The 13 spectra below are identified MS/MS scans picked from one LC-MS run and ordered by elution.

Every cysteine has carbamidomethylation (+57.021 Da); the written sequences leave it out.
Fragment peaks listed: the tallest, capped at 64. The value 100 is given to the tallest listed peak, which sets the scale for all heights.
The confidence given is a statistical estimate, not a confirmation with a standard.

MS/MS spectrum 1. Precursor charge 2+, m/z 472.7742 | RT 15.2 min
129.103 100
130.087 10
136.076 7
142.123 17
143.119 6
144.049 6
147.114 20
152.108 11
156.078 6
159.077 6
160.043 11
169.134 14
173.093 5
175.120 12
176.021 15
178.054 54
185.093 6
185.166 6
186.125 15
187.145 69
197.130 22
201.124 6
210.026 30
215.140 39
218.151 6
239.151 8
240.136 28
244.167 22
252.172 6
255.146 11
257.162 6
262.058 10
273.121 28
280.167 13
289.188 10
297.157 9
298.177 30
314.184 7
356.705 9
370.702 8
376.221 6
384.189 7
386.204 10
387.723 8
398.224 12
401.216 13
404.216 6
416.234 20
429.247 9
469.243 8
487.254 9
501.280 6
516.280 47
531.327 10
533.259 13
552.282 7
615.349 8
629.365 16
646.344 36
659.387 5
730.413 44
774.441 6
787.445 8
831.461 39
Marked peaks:
  147.114 y1 +K
  218.151 y2 +A
  289.188 y3 +A
  404.216 y4 +D
  533.259 y5 +E
  646.344 y6 +L
  774.441 y7 +K
  387.723 y7^2
  831.461 y8 +G
  416.234 y8^2
  129.103 y1-H2O
  130.087 y1-NH3
  201.124 y2-NH3
  386.204 y4-H2O
  143.119 a2
First choice: LGKLEDAAK
Confidence: confident, 99%
Elemental formula: C41H73N11O14
Matched intensity: 28%
Backbone bonds with an ion: 8 of 8
Neutral mass: 943.534 Da

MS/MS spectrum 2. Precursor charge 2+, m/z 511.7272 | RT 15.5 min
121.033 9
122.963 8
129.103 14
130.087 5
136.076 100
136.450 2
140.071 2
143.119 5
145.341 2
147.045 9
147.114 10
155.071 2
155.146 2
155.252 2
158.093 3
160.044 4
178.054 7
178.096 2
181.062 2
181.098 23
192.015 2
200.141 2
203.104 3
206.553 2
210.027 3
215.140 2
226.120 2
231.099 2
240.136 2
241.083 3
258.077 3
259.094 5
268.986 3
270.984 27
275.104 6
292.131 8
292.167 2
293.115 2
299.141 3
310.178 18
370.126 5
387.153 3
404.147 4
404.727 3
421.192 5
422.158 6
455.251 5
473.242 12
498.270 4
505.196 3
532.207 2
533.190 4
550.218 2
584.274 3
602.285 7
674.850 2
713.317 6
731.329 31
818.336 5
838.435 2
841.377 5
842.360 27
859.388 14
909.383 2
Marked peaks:
  147.114 y1 +K
  310.178 y2 +Y
  473.242 y3 +Y
  602.285 y4 +E
  731.329 y5 +E
  859.388 y6 +Q
  292.131 b2 +YQ
  550.218 b4 +EE
  129.103 y1-H2O
  130.087 y1-NH3
  292.167 y2-H2O
  584.274 y4-H2O
  713.317 y5-H2O
  841.377 y6-H2O
  842.360 y6-NH3
  421.192 y6-H2O^2
  275.104 b2-NH3
  404.147 b3-NH3
  532.207 b4-H2O
  533.190 b4-NH3
  231.099 internal EE-CO
  241.083 internal EE-H2O
  259.094 internal EE
  293.115 internal EY
  387.153 internal QEE
  422.158 internal EEY
  136.076 imm. Y
First choice: YQEEYYK
Confidence: confident, 99%
Elemental formula: C48H63N9O16
Matched intensity: 65%
Backbone bonds with an ion: 6 of 6
Neutral mass: 1021.440 Da

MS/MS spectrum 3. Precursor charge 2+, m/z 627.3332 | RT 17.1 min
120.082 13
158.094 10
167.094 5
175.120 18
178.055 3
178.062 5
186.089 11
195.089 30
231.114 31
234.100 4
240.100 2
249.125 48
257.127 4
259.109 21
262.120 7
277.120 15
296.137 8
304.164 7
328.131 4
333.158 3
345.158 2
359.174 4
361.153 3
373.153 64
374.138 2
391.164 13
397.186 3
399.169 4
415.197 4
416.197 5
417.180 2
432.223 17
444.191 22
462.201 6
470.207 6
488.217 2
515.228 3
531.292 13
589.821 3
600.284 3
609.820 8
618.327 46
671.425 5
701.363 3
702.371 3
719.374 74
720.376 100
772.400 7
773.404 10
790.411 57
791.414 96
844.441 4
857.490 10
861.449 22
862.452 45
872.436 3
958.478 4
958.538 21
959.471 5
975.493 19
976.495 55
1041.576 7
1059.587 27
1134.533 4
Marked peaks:
  175.120 y1 +R
  671.425 y6
  857.490 y8 +GE
  958.538 y9 +T
  1059.587 y10 +T
  195.089 b2 +GH
  296.137 b3 +T
  397.186 b4 +T
  158.094 y1-NH3
  1041.576 y10-H2O
  589.821 y11-H2O^2
  167.094 a2
  618.327 p-H2O^2
First choice: GHTTGEAIQAIR
Confidence: probable, 90%
Elemental formula: C52H88N18O18
Matched intensity: 18%
Backbone bonds with an ion: 5 of 11
Neutral mass: 1252.652 Da
Probable co-eluting peptide: EFNAATSVQER [z=2] - b2 277.120, y2 304.164, b3 391.164, y3 432.223, b4 462.201, y4 531.292, y6 719.374, y7 790.411, y8 861.449, y9 975.493

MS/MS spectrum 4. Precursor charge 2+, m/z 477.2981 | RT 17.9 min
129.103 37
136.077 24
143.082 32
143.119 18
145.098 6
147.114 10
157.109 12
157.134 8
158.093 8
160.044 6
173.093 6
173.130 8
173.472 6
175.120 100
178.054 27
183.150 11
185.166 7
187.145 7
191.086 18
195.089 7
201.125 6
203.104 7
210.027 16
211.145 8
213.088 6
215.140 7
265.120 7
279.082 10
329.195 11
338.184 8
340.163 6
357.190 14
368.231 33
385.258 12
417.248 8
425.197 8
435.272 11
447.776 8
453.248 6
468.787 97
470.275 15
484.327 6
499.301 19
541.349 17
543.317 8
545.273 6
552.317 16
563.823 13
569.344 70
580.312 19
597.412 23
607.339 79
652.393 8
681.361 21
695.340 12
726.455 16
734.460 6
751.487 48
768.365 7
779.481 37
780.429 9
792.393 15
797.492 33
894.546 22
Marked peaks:
  175.120 y1 +R
  385.258 y3 +PI
  484.327 y4 +V
  597.412 y5 +I
  726.455 y6 +E
  797.492 y7 +A
  357.190 b3 +RAE
  470.275 b4 +I
  569.344 b5 +V
  779.481 b7 +PI
  157.109 y1-H2O
  158.093 y1-NH3
  368.231 y3-NH3
  340.163 b3-NH3
  453.248 b4-NH3
  552.317 b5-NH3
  329.195 a3
  541.349 a5
  751.487 a7
  468.787 p-NH3^2
  183.150 internal PI-CO
  211.145 internal PI
First choice: RAEIVPIR
Confidence: confident, 99%
Elemental formula: C42H76N14O11
Matched intensity: 51%
Backbone bonds with an ion: 6 of 7
Neutral mass: 952.582 Da

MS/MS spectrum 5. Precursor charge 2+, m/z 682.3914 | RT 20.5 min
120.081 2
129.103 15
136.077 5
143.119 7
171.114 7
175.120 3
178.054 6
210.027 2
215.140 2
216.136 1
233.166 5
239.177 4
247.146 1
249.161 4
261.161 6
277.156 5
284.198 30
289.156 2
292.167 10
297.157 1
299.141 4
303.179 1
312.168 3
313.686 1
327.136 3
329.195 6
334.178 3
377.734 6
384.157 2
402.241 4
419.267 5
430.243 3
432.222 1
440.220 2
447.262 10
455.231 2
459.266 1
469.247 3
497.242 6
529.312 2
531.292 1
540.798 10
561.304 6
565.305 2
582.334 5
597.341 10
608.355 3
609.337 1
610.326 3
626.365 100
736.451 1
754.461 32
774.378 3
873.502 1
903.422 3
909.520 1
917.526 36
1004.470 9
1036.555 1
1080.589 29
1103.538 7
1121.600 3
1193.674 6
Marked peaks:
  175.120 y1 +R
  329.195 y3 +PG
  430.243 y4 +T
  529.312 y5 +V
  626.365 y6 +P
  313.686 y6^2
  754.461 y7 +K
  377.734 y7^2
  917.526 y8 +Y
  459.266 y8^2
  1080.589 y9 +Y
  540.798 y9^2
  1193.674 y10 +I
  597.341 y10^2
  171.114 b2 +GI
  284.198 b3 +I
  447.262 b4 +Y
  610.326 b5 +Y
  312.168 y3-NH3
  608.355 y6-H2O
  609.337 y6-NH3
  736.451 y7-H2O
  143.119 a2
  419.267 a4
  582.334 a5
  249.161 internal IY-CO
  277.156 internal IY
  292.167 internal YK
  299.141 internal YY-CO
  327.136 internal YY
  440.220 internal IYY
  455.231 internal YYK
  136.077 imm. Y
First choice: GIIYYKPVTPGR
Confidence: confident, 99%
Elemental formula: C65H102N16O16
Matched intensity: 77%
Backbone bonds with an ion: 9 of 11
Neutral mass: 1362.768 Da

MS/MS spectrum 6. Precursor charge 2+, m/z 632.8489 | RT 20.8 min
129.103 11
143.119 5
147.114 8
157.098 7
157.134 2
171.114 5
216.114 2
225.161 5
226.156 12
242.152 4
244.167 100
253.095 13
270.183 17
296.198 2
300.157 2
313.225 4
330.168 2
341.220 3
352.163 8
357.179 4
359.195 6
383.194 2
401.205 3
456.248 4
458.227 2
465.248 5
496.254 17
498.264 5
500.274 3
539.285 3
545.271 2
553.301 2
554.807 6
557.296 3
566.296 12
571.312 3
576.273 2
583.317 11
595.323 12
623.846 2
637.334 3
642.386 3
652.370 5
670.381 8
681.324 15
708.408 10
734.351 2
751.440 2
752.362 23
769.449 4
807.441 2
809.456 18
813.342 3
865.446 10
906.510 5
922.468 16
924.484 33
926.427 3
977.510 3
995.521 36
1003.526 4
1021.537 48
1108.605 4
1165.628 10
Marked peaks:
  147.114 y1 +K
  244.167 y2 +P
  359.195 y3 +D
  496.254 y4 +H
  595.323 y5 +V
  708.408 y6 +L
  809.456 y7 +T
  924.484 y8 +D
  995.521 y9 +A
  498.264 y9^2
  1108.605 y10 +L
  554.807 y10^2
  1165.628 y11 +G
  583.317 y11^2
  157.098 b2 +VG
  270.183 b3 +L
  341.220 b4 +A
  456.248 b5 +D
  557.296 b6 +T
  670.381 b7 +L
  769.449 b8 +V
  906.510 b9 +H
  1021.537 b10 +D
  226.156 y2-H2O
  977.510 y9-H2O
  539.285 b6-H2O
  652.370 b7-H2O
  751.440 b8-H2O
  1003.526 b10-H2O
  129.103 a2
  313.225 a4
  642.386 a7
  623.846 p-H2O^2
  143.119 internal GL-CO
  171.114 internal GL
  242.152 internal GLA
  253.095 internal HD
  300.157 internal LAD
  330.168 internal DTL
  352.163 internal VHD
  357.179 internal GLAD
  401.205 internal LADT
  465.248 internal LVHD
First choice: VGLADTLVHDPK
Confidence: confident, 99%
Elemental formula: C56H93N15O18
Matched intensity: 81%
Backbone bonds with an ion: 11 of 11
Neutral mass: 1263.683 Da

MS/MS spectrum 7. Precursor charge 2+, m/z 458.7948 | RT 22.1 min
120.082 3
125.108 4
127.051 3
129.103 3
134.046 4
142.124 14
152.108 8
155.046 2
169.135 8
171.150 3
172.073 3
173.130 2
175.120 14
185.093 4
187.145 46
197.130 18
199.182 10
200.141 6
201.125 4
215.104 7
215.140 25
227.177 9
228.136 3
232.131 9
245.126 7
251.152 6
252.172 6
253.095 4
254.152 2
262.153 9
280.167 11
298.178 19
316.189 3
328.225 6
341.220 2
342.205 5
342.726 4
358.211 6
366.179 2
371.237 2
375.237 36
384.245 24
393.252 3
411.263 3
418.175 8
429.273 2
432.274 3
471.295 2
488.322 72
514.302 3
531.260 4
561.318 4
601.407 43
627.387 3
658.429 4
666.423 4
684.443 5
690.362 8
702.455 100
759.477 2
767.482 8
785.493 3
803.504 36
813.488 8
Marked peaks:
  175.120 y1 +R
  262.153 y2 +S
  375.237 y3 +I
  488.322 y4 +I
  601.407 y5 +L
  702.455 y6 +T
  803.504 y7 +T
  215.140 b2 +LT
  316.189 b3 +T
  429.273 b4 +L
  245.126 y2-NH3
  358.211 y3-NH3
  471.295 y4-NH3
  684.443 y6-H2O
  342.726 y6-H2O^2
  785.493 y7-H2O
  393.252 y7-H2O^2
  197.130 b2-H2O
  298.178 b3-H2O
  411.263 b4-H2O
  187.145 a2
  173.130 internal IS-CO
  199.182 internal LI-CO
  201.125 internal IS
  227.177 internal LI
  328.225 internal TLI
First choice: LTTLIISR
Confidence: confident, 99%
Elemental formula: C41H77N11O12
Matched intensity: 70%
Backbone bonds with an ion: 7 of 7
Neutral mass: 915.575 Da

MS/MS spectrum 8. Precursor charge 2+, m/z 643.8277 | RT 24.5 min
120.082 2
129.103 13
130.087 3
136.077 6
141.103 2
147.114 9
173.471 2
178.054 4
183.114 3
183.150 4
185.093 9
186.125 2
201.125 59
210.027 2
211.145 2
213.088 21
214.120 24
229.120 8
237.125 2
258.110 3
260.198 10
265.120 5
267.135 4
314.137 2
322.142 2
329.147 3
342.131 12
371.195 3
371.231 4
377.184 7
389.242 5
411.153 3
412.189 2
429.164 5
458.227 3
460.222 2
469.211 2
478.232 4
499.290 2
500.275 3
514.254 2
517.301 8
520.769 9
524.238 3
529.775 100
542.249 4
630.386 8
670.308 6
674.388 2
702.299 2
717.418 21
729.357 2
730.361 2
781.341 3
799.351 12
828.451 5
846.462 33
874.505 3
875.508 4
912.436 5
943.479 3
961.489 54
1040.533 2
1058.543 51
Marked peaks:
  147.114 y1 +K
  260.198 y2 +L
  389.242 y3 +E
  517.301 y4 +Q
  630.386 y5 +L
  717.418 y6 +S
  846.462 y7 +E
  961.489 y8 +D
  1058.543 y9 +P
  529.775 y9^2
  229.120 b2 +DL
  129.103 y1-H2O
  130.087 y1-NH3
  371.231 y3-H2O
  499.290 y4-H2O
  500.275 y4-NH3
  828.451 y7-H2O
  943.479 y8-H2O
  1040.533 y9-H2O
  520.769 y9-H2O^2
  201.125 a2
  183.150 internal LP-CO
  185.093 internal PD-CO
  211.145 internal LP
  213.088 internal PD
  258.110 internal QE
  342.131 internal PDE
  371.195 internal LQE
  429.164 internal PDES
  458.227 internal ESLQ
  542.249 internal PDESL
  670.308 internal PDESLQ
First choice: DLPDESLQELK
Confidence: confident, 99%
Elemental formula: C55H91N13O22
Matched intensity: 79%
Backbone bonds with an ion: 9 of 10
Neutral mass: 1285.641 Da

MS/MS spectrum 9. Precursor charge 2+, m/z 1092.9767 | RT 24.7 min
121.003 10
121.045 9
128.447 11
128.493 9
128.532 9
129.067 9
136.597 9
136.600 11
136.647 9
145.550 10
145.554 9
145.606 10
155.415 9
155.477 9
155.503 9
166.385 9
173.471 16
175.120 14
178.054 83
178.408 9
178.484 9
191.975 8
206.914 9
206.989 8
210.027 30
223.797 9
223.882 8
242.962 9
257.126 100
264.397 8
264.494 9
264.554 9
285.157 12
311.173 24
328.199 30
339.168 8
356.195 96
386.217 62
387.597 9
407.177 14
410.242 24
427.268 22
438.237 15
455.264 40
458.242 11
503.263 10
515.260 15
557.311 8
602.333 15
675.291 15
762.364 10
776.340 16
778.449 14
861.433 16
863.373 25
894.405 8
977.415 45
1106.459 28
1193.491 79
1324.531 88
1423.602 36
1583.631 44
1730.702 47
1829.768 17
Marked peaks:
  175.120 y1 +R
  386.217 y3 +PN
  515.260 y4 +E
  675.291 y5 +C
  776.340 y6 +T
  863.373 y7 +S
  977.415 y8 +N
  1106.459 y9 +E
  1193.491 y10 +S
  1324.531 y11 +M
  1423.602 y12 +V
  1583.631 y13 +C
  1730.702 y14 +F
  1829.768 y15 +V
  129.067 b2 +AG
  257.126 b3 +Q
  356.195 b4 +V
  455.264 b5 +V
  602.333 b6 +F
  762.364 b7 +C
  861.433 b8 +V
  339.168 b4-NH3
  438.237 b5-NH3
  328.199 a4
  427.268 a5
  285.157 internal GQV
  407.177 internal VFC
First choice: AGQVVFCVMSENSTCEPNR
Confidence: confident, 99%
Elemental formula: C88H141N27O32S3
Matched intensity: 66%
Backbone bonds with an ion: 16 of 18
Neutral mass: 2183.939 Da

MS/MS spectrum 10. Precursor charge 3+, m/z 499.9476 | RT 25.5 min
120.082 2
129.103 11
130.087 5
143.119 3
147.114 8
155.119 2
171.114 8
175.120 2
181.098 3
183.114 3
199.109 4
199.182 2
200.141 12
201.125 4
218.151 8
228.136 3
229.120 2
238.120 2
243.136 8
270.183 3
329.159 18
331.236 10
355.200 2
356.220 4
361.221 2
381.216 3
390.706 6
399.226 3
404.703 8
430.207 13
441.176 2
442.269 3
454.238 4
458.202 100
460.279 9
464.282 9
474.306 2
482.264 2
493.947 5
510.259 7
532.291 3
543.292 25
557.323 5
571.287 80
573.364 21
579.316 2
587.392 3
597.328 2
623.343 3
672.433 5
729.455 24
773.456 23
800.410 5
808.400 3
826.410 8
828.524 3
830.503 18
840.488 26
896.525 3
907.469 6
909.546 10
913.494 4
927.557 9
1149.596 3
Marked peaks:
  147.114 y1 +K
  218.151 y2 +A
  331.236 y3 +L
  460.279 y4 +E
  573.364 y5 +L
  672.433 y6 +V
  729.455 y7 +G
  830.503 y8 +T
  927.557 y9 +P
  464.282 y9^2
  329.159 b3 +RGD
  458.202 b4 +E
  571.287 b5 +L
  826.410 b8 +PTG
  129.103 y1-H2O
  130.087 y1-NH3
  200.141 y2-H2O
  201.125 y2-NH3
  442.269 y4-H2O
  909.546 y9-H2O
  441.176 b4-NH3
  808.400 b8-H2O
  404.703 b8-H2O^2
  907.469 b9-H2O
  454.238 b9-H2O^2
  1149.596 b11-H2O
  430.207 a4
  543.292 a5
  493.947 p-H2O^3
  171.114 internal PT-CO
  181.098 internal PT-H2O
  199.109 internal PT
  243.136 internal EL
  270.183 internal GVL
  355.200 internal PTGV
  356.220 internal LEL
  399.226 internal GVLE
  597.328 internal PTGVLE
First choice: RGDELPTGVLELAK
Confidence: confident, 99%
Elemental formula: C65H112N18O22
Matched intensity: 79%
Backbone bonds with an ion: 11 of 13
Neutral mass: 1496.821 Da

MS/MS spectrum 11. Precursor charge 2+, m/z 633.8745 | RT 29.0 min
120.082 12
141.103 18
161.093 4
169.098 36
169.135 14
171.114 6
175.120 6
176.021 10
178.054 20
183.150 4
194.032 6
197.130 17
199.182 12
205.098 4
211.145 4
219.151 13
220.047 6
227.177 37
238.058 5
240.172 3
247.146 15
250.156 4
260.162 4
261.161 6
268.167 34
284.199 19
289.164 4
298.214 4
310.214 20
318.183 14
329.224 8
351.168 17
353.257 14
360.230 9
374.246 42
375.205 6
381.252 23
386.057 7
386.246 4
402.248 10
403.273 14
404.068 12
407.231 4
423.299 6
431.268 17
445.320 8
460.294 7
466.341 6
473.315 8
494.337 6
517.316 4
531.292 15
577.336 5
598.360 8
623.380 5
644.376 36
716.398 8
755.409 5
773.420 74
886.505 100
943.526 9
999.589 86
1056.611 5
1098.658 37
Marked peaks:
  175.120 y1 +R
  716.398 y6
  943.526 y8 +NI
  1056.611 y9 +I
  577.336 y10^2 +P
  211.145 b2 +IP
  183.150 a2
First choice: IPINIGELEIR
Confidence: probable, 90%
Elemental formula: C57H99N15O17
Matched intensity: 4%
Backbone bonds with an ion: 5 of 10
Neutral mass: 1265.734 Da

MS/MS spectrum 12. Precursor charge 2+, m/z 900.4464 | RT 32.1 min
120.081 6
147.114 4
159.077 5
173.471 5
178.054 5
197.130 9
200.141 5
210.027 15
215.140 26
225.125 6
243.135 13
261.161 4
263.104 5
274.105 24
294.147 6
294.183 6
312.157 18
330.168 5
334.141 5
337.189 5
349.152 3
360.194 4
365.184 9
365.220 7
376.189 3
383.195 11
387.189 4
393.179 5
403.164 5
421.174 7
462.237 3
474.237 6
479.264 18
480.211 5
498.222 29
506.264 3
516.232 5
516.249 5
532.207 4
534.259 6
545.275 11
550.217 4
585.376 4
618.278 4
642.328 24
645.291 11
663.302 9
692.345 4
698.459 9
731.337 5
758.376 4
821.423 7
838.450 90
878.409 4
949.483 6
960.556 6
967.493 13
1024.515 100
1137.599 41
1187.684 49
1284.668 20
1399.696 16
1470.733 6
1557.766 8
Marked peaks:
  147.114 y1 +K
  294.183 y2 +F
  365.220 y3 +A
  479.264 y4 +N
  642.328 y5 +Y
  838.450 y7 +PV
  967.493 y8 +E
  1024.515 y9 +G
  1137.599 y10 +L
  1284.668 y11 +F
  1399.696 y12 +D
  1470.733 y13 +A
  1557.766 y14 +S
  243.135 b2 +EL
  330.168 b3 +S
  516.232 b5 +AD
  663.302 b6 +F
  462.237 y4-NH3
  821.423 y7-NH3
  949.483 y8-H2O
  225.125 b2-H2O
  312.157 b3-H2O
  383.195 b4-H2O
  498.222 b5-H2O
  645.291 b6-H2O
  758.376 b7-H2O
  215.140 a2
  159.077 internal SA
  197.130 internal PV
  261.161 internal FL
  263.104 internal DF
  274.105 internal SAD
  334.141 internal ADF
  349.152 internal YNA
  360.194 internal PVY
  376.189 internal DFL
  387.189 internal LSAD
  421.174 internal SADF
  474.237 internal PVYN
  545.275 internal PVYNA
  692.345 internal PVYNAF
  120.081 imm. F
First choice: ELSADFLGEPVYNAFK
Confidence: confident, 99%
Elemental formula: C84H122N18O26
Matched intensity: 78%
Backbone bonds with an ion: 13 of 15
Neutral mass: 1798.878 Da

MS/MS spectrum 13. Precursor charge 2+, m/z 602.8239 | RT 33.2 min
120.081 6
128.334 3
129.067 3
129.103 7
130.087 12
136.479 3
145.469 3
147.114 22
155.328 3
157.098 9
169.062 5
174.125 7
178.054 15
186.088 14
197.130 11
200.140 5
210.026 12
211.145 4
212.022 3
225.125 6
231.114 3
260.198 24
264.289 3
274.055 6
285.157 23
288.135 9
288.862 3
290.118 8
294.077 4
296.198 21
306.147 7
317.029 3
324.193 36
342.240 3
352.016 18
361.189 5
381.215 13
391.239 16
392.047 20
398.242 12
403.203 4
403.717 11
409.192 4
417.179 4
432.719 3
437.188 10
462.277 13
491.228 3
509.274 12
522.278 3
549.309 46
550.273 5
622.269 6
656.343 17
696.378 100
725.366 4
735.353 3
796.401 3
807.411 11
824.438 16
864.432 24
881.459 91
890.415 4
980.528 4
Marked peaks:
  147.114 y1 +K
  260.198 y2 +I
  391.239 y3 +M
  462.277 y4 +A
  549.309 y5 +S
  696.378 y6 +F
  824.438 y7 +Q
  881.459 y8 +G
  980.528 y9 +V
  225.125 b2 +[Gln->pyro-Glu]-QL
  324.193 b3 +V
  381.215 b4 +G
  509.274 b5 +Q
  656.343 b6 +F
  129.103 y1-H2O
  130.087 y1-NH3
  807.411 y7-NH3
  403.717 y7-H2O^2
  864.432 y8-NH3
  432.719 y8-NH3^2
  725.366 b7-H2O
  796.401 b8-H2O
  197.130 a2
  296.198 a3
  157.098 internal VG
  186.088 internal GQ
  285.157 internal VGQ
  288.135 internal FSA-H2O
  290.118 internal SAM
  306.147 internal FSA
  398.242 internal LVGQ
  403.203 internal SAMI
  437.188 internal FSAM
  120.081 imm. F
First choice: [Gln->pyro-Glu]-QLVGQFSAMIK
Confidence: confident, 99%
Elemental formula: C55H89N13O15S
Matched intensity: 79%
Backbone bonds with an ion: 9 of 10
Neutral mass: 1203.633 Da

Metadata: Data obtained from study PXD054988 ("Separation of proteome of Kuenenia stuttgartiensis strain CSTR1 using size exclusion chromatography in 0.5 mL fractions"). The sample was taken from Candidatus Kuenenia stuttgartensis. Sample details: run type: fraction series; strain: CSTR1; material: cell extract; extract: size exclusion fraction F3 (0.5 mL); fraction: F3. The peptides come from proteins digested with trypsin. Note that the data were acquired on Orbitrap Fusion with HCD fragmentation.